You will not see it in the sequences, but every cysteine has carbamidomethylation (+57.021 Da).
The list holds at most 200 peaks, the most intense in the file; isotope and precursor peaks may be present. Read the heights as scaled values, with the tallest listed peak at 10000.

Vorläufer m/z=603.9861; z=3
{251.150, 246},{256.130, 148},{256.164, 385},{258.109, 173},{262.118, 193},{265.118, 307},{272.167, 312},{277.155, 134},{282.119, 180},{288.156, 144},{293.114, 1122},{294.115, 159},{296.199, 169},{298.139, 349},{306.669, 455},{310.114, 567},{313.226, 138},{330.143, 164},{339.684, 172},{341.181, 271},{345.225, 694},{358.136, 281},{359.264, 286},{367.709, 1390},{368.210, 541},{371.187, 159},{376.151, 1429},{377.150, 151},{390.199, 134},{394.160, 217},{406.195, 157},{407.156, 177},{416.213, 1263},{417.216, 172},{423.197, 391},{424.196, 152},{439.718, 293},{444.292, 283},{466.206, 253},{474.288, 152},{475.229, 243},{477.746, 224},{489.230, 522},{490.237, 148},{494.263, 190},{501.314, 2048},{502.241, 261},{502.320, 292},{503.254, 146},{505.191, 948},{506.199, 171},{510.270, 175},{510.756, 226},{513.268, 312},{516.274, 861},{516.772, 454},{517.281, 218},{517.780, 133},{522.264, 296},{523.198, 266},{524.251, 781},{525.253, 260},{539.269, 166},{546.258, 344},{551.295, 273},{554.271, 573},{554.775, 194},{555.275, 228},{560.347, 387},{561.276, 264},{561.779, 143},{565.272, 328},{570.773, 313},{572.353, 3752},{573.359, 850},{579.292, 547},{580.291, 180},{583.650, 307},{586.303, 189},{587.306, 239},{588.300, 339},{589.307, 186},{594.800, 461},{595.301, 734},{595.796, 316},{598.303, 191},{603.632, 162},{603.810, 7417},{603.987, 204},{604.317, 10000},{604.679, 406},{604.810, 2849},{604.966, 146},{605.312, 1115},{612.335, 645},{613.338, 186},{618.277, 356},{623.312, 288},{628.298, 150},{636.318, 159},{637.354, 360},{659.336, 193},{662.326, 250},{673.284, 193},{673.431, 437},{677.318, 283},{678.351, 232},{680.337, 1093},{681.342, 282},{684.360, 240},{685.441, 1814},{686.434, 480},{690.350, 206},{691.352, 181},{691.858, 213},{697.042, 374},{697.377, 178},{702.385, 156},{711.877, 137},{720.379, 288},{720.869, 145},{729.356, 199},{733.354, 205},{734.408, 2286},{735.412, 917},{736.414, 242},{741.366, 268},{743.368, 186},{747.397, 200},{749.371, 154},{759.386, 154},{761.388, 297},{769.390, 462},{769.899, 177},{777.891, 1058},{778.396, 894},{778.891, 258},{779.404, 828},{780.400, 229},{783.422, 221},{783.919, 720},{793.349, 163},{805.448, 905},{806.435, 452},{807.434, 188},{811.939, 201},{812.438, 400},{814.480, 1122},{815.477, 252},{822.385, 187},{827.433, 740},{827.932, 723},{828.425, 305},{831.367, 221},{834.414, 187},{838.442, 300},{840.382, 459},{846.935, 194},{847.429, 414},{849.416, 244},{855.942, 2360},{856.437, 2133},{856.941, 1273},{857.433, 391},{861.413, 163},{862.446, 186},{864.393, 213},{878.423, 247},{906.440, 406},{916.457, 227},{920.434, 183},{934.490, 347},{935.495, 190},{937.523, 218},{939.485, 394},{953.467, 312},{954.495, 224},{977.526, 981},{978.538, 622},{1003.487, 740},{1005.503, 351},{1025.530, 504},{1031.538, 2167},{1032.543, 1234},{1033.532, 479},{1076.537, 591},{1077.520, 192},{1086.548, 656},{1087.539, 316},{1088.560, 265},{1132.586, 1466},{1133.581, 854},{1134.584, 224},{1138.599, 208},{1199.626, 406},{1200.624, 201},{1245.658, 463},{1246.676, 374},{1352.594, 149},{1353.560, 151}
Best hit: VGVN(deam)GHITPEAPYDLVK [near certain]
PTMs: deamidation on N4; Precursor mass error: +3.1 ppm; Bond coverage: 14 of 16; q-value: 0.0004; Source protein: UDP-N-acetylglucosamine 1-carboxyvinyltransferase (murA, Q1D2Q7); Position in protein: 76-92; Taxon: Myxococcus xanthus; Order not fixed by the main ion series: L15-K17
Explained peaks:
b3	256.164
internal PEA	298.139
internal N(deam)GH	310.114
b7++	339.684
y3	359.264
y6++	367.709
y6++ isotope	368.210
b4	371.187
internal PYD	376.151
internal PYD isotope	377.150
b8++	390.199
internal N(deam)GHI	423.197
internal N(deam)GHI isotope	424.196
y4	474.288
internal PYDL	489.230
internal PYDL isotope	490.237
b10++	503.254
y9++	516.274
y9++ isotope	516.772
b6	565.272
b12++	587.306
internal PYDLV	588.300
internal PYDLV isotope	589.307
precursor-NH3+++	598.303
precursor+++	603.987
y5	637.354
internal PEAPYD	673.284
b7	678.351
y12++	691.858
y13-NH3++	711.877
y13++	720.379
y6	734.408
y6 isotope	735.412
y6 2nd isotope	736.414
b8-H2O	761.388
y14-NH3++	769.390
y14-NH3++ isotope	769.899
y14++	777.891
y14++ isotope	778.396
y14++ 2nd isotope	778.891
y7	805.448
y15++	827.433
y15++ isotope	827.932
y16-H2O++	846.935
y16-NH3++	847.429
y16++	855.942
y16++ isotope	856.437
y16++ 2nd isotope	856.941
y8	934.490
y8 isotope	935.495
b10	1005.503
y9	1031.538
y9 isotope	1032.543
b11	1076.537
y10	1132.586
y10 isotope	1133.581
y10 2nd isotope	1134.584
y11	1245.658

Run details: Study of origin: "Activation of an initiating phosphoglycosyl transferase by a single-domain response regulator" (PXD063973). This one is from Myxococcus xanthus DK 1622. Recorded for this sample: strain: DK1622 background; material: cells. The proteins underwent trypsin digestion. Recorded with HCD fragmentation (instrument: Orbitrap Exploris 480).